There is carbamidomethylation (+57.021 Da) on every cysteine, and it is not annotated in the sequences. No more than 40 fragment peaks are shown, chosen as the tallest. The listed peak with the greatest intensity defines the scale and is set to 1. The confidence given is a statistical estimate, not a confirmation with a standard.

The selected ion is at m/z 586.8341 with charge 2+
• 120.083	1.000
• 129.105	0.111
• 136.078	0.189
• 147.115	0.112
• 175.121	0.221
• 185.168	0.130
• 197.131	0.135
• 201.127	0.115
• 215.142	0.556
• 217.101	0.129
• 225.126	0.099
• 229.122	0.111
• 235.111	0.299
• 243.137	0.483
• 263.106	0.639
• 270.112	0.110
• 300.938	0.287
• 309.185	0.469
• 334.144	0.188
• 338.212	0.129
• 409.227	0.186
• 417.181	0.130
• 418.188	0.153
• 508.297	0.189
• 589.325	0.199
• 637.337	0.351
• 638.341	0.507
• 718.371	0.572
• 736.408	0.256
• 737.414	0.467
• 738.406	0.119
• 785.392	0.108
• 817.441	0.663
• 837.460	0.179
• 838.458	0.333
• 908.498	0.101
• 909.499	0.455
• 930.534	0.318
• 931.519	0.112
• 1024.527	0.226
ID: ELIVEEEAIK (prob. 0.99)
Chemical formula: C52H89N11O19
Calculated monoisotopic mass: 1171.6336 Da
Precursor error: +17.1 ppm
Share of listed intensity explained: 31%
Source protein: Diadenylate cyclase (dacA, A0A2R7ZWJ5)
Observed mass: 1171.654 Da
Interpreted peaks: 129.105 -> y1-H2O+, 147.115 -> y1+, 215.142 -> a2+, 225.126 -> b2-H2O+, 243.137 -> b2+, 338.212 -> b3-H2O+, 409.227 -> y7++, 589.325 -> y5+, 718.371 -> y6+, 817.441 -> y7+, 930.534 -> y8+
Apparently also in the isolation window: FDATVEVAYR (2+), giving 175.121 -> y1+, 263.106 -> b2+, 334.144 -> b3+, 508.297 -> y4+, 637.337 -> y5+, 736.408 -> y6+, 837.460 -> y7+, 908.498 -> y8+

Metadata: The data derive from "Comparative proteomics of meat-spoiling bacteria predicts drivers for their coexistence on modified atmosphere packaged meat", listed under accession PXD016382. Sample conditions: material: bacterial cells; medium: meat simulation medium; time: exponential growth phase. Proteins were cut into peptides with trypsin. Fragmentation was carried out by HCD, with Q Exactive HF-X as the instrument.